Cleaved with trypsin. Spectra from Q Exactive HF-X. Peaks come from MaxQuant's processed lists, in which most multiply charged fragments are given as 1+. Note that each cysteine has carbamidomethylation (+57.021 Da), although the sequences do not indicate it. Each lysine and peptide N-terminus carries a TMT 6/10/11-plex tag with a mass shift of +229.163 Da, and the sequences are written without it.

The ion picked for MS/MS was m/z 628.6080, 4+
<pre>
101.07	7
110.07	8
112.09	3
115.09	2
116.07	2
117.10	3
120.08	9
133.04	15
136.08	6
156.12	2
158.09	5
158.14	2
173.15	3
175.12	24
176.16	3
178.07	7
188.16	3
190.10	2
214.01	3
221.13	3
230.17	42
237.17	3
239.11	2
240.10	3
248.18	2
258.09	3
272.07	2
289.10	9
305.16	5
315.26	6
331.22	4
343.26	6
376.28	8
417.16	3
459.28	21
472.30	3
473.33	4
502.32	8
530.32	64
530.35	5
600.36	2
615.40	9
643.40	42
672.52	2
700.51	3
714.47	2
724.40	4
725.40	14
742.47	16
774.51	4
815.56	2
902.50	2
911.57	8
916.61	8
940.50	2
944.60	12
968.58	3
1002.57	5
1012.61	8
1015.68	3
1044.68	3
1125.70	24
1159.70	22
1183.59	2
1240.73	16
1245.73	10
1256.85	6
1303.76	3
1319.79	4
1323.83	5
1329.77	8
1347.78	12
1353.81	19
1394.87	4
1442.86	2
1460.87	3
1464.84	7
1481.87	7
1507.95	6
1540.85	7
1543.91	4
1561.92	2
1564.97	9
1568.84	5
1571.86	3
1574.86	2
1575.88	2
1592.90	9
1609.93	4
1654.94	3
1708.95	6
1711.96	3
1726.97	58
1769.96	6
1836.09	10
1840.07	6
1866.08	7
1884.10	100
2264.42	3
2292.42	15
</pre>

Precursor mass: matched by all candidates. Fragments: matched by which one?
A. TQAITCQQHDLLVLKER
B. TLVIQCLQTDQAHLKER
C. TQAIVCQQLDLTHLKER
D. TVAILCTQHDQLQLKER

Chosen: C (TQAIVCQQLDLTHLKER). Matches among the b and y ions: 6 for A, 4 for B, 16 for C and 3 for D.

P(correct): 99%
Matched peaks:
imm. Q	101.07
imm. H	110.07
imm. R-NH3	112.09
imm. C(cam)	133.04
y1-NH3	158.09
y1	175.12
tag ion	230.17
b1	331.22
internal-CQQ	417.16
b2	459.28
a3	502.32
b3	530.32
a4	615.40
b4	643.40
a5	714.47
b5	742.47
y4	774.51
b6	902.50
y5	911.57
y6	1012.61
y7	1125.70
y8	1240.73
y9	1353.81
y10-NH3	1464.84
y10	1481.87
y11-NH3	1592.90
y11	1609.93
y12	1769.96